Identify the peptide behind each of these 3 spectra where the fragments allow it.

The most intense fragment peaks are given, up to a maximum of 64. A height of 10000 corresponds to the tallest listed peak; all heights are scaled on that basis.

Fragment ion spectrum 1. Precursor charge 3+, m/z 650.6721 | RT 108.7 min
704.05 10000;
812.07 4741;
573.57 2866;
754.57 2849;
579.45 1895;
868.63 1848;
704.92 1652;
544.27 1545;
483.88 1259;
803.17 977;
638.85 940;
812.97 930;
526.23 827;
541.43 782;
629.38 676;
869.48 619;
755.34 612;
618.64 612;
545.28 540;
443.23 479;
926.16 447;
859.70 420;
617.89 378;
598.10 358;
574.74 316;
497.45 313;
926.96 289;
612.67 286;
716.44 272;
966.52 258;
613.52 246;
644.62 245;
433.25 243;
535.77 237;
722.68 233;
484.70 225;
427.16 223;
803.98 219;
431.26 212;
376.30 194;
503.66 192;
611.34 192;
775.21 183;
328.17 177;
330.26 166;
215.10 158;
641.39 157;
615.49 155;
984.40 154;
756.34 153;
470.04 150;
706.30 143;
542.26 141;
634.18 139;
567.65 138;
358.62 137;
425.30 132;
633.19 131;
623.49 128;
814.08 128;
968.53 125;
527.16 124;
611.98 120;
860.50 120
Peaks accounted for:
mz,ion
433.25,y2
443.23,b4
483.88,b9-18^2 or y7^2
526.23,b5-18
527.16,b5-18 iso1
541.43,y8^2
544.27,b5
573.57,y14-18^3
579.45,y14^3
598.10,y9^2
704.05,y11^2
716.44,y5
754.57,y12^2
803.17,y13-18^2
812.07,y13^2
868.63,y14^2
926.16,y15^2
Candidate sequences:
  VDIDTPDIDIHGPEGK(+229.16) | secure

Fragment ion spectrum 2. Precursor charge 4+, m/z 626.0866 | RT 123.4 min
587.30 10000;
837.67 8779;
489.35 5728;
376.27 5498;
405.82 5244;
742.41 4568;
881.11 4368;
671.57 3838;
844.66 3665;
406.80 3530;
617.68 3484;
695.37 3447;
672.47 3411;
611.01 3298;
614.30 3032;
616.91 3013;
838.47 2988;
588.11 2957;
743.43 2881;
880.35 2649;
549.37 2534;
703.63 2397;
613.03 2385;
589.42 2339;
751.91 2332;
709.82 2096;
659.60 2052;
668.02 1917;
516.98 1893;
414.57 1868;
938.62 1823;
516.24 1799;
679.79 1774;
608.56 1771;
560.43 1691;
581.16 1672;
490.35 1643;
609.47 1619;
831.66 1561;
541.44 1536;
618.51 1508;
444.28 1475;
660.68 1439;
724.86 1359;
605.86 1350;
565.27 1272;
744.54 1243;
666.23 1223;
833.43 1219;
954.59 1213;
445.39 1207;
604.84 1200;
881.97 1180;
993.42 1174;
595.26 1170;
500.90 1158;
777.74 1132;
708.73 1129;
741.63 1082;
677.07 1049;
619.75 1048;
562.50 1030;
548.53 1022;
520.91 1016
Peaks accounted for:
mz,ion
376.27,y1
444.28,b2
489.35,y2
490.35,y2 iso1
611.01,y14^3
724.86,y10^2
742.41,b5
743.43,b5 iso1
837.67,b14^2
880.35,y13^2
938.62,b15^2
954.59,b7
Candidate sequences:
  (+229.16)-VDINAPDVDVHGPDW(+15.99)HLK(+229.16) | favoured
  (+229.16)-VDINAPDVDVHGP(+15.99)DWHLK(+229.16) | outside chance
  (+229.16)-VDINAPDVDVHGPDWH(+15.99)LK(+229.16) | outside chance

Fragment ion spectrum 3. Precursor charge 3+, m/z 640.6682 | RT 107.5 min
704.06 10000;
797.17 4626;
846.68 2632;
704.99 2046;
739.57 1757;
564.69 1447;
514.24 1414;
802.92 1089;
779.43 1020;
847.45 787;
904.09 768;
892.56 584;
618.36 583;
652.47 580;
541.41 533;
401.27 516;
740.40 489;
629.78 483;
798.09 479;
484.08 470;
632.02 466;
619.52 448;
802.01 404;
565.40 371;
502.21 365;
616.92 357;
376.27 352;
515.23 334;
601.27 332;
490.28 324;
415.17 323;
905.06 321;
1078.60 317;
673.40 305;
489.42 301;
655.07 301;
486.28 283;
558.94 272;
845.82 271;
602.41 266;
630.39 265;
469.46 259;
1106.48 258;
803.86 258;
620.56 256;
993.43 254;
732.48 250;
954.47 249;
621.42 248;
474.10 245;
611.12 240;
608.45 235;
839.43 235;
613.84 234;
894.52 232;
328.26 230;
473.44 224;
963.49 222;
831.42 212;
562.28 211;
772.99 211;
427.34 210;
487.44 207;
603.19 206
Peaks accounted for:
mz,ion
328.26,b3
376.27,y1
514.24,b5
515.23,b5 iso1
541.41,y8^2
562.28,y3
564.69,y14^3
704.06,y11^2
739.57,y12^2
797.17,y13^2
839.43,b8
846.68,y14^2
904.09,y15^2
954.47,b9
Candidate sequences:
  IDVDAPDIDIHGPDAK(+229.16) | secure

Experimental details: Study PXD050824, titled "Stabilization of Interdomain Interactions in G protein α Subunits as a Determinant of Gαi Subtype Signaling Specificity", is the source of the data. The analysed material came from Homo sapiens. Proximity-labeling proteomics compared the interaction partners of the closely related G protein subunits Gαi1 and Gαi2 to explain why Gαi1 engages targets such as PDZ-RhoGEF more strongly. Labeled proteins were digested on bead, multiplexed with TMT 11-plex and fractionated, so each run mixes all conditions. Proteolytic enzyme: trypsin. Acquisition: CID on Orbitrap Fusion. Fragments were measured at unit resolution, so match them within 0.5 m/z.